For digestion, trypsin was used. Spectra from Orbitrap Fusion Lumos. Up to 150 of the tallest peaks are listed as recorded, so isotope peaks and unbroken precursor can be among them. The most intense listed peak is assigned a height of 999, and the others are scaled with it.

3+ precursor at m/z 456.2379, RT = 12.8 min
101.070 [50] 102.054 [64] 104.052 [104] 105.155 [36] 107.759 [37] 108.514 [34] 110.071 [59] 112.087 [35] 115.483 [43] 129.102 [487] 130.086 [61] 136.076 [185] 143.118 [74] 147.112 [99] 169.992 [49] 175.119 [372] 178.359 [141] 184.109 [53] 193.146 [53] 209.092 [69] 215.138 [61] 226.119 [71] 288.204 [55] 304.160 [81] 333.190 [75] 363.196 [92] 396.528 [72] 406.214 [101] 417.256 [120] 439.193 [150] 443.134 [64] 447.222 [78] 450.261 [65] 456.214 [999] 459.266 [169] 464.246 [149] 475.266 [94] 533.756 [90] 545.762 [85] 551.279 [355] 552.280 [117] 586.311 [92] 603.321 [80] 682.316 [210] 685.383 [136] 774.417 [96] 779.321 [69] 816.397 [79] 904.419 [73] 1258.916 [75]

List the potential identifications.
VADKATVMSTSTR - secure, 99%

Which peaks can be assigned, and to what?
Imm-M (104.052) | Imm-R-NH3 (112.087) | a2 (143.118) | y1 (175.119) | y3 (363.196) | y4-NH3 (447.222) | y4 (464.246) | y5 (551.279) | y5 isotope (552.280) | b6 (586.311) | y6 (682.316) | b7 (685.383)

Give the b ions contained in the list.
b6 and b7.

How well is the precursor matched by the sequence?
A theoretical m/z of 456.2380 puts the error at -0.3 ppm.